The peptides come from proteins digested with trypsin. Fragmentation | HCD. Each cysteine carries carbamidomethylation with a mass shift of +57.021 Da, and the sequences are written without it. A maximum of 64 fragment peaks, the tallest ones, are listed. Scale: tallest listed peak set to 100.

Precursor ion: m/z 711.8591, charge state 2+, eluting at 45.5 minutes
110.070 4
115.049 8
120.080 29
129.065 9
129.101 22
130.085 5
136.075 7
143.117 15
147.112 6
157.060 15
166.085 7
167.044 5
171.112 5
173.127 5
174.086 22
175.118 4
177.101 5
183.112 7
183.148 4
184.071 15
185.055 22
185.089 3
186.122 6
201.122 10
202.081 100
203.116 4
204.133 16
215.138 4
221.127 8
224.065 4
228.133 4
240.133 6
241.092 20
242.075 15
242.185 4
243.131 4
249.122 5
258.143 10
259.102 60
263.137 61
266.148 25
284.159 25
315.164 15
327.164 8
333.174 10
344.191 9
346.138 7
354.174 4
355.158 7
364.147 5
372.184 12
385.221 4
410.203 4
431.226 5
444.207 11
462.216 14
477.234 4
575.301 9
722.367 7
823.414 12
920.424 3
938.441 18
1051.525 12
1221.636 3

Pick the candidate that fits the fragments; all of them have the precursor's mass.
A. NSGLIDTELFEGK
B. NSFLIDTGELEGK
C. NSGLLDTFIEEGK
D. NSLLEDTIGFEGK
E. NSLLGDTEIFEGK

C
Looking at matched b and y ions, we get 11 for A, 6 for B, 13 for C, 6 for D and 9 for E.

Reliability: 99%
Interpreted peaks:
147.112	y1
204.133	y2
333.174	y3
462.216	y4
575.301	y5
722.367	y6
823.414	y7
938.441	y8
1051.525	y9
1221.636	y11
202.081	b2
259.102	b3
372.184	b4
129.101	y1-H2O
130.085	y1-NH3
186.122	y2-H2O
315.164	y3-H2O
444.207	y4-H2O
920.424	y8-H2O
184.071	b2-H2O
185.055	b2-NH3
241.092	b3-H2O
242.075	b3-NH3
354.174	b4-H2O
355.158	b4-NH3
174.086	a2
344.191	a4
143.117	int(GL-CO)
171.112	int(GL)
215.138	int(IE-CO)
221.127	int(TF-CO)
240.133	int(SGL-H2O)
243.131	int(IE)
249.122	int(TF)
258.143	int(SGL)
346.138	int(DTF-H2O)
364.147	int(DTF)
477.234	int(LDTF)
120.080	imm. F